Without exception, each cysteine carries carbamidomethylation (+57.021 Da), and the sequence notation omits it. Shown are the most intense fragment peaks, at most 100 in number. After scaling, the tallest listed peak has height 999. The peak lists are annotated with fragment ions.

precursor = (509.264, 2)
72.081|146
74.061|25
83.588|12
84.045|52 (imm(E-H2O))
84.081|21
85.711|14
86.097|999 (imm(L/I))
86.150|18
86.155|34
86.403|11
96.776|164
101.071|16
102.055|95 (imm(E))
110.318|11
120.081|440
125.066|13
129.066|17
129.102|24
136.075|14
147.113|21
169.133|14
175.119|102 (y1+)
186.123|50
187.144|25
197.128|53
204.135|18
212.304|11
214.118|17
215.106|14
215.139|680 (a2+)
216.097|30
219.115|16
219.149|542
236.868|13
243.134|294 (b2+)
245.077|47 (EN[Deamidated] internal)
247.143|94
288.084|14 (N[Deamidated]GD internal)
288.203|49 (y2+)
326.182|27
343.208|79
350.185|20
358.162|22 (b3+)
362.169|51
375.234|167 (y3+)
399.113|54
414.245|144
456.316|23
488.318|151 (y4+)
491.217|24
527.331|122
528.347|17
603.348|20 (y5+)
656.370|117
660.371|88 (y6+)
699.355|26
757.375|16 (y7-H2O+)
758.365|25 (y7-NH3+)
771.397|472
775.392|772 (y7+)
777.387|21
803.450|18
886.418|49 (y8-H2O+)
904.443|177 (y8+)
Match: LEN[Deamidated]GDISLR
Confidence: confident, 99%
Alternative assignments: -
Modifications: deamidation on N3
Chemical formula: C42H72N12O17
Calculated monoisotopic mass: 1016.5138 Da
Intensity explained: 55%
Cleavages seen: 8 of 8
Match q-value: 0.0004
Neutral mass: 1016.513 Da

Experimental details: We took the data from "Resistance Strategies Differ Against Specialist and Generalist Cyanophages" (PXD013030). Digestion of the proteins employed trypsin. Fragmentation: HCD; instrument: Q Exactive.